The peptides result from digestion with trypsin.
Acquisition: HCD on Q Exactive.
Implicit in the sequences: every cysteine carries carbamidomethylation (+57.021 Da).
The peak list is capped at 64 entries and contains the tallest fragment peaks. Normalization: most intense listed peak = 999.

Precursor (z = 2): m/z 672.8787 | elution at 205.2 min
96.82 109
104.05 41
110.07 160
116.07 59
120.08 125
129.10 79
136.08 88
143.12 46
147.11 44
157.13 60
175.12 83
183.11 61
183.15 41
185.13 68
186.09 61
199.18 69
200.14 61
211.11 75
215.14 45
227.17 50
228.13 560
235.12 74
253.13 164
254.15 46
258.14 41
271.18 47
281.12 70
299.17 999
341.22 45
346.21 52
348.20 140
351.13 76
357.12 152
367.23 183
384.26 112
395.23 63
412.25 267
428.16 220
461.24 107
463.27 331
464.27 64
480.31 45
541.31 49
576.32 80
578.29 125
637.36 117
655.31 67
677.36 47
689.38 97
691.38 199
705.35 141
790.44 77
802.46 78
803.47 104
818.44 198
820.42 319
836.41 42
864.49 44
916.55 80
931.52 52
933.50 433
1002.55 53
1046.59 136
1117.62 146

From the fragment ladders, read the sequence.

The neutral mass is 1343.743 Da for the 2+ precursor at m/z 672.8787.

Reading the y ions from the C-terminus, with water plus a proton (19.018) as the start:
y1 116.07: +97.05 = P
y2 253.13: +137.06 = H
y4 463.27: +210.14 = a gap, perhaps L/I + P
y5 578.29: +115.02 = D
y6 691.38: +113.09 = L/I
y7 820.42: +129.04 = E
y8 933.50: +113.08 = L/I
y9 1046.59: +113.09 = L/I
y10 1117.62: +71.03 = A
Last y ion to MH+: 227.13 = a gap, perhaps A + R, or L/I + N, or Q + V

Beginning at a proton (1.007), read the b ions from the N-terminus:
b2 228.13: +227.12 = a gap, perhaps A + R, or L/I + N, or Q + V
b3 299.17: +71.04 = A
b4 412.25: +113.08 = L/I

From these steps alone: {227.12}ALLELD{210.14}HP. Mass does not tell L from I, so L stands for either.

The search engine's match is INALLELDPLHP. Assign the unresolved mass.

- IN: calculated 227.127, observed 227.12
- PL: calculated 210.137, observed 210.14
Total: 1343.745 Da calculated, 1343.743 Da from the precursor.

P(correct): 0.99
Fragment assignments:
| m/z | ion |
|---|---|
| 110.07 | immonium H |
| 116.07 | y1 |
| 157.13 | int AL-CO |
| 185.13 | int AL |
| 186.09 | int NA |
| 199.18 | int LL-CO |
| 200.14 | a2 |
| 211.11 | b2-NH3 |
| 227.17 | int LL |
| 228.13 | b2 |
| 235.12 | y2-H2O |
| 253.13 | y2 |
| 271.18 | a3 |
| 299.17 | b3 |
| 348.20 | y3-H2O |
| 384.26 | a4 |
| 395.23 | b4-NH3 |
| 412.25 | b4 |
| 463.27 | y4 |
| 578.29 | y5 |
| 637.36 | b6-NH3 |
| 691.38 | y6 |
| 820.42 | y7 |
| 933.50 | y8 |
| 1046.59 | y9 |
| 1117.62 | y10 |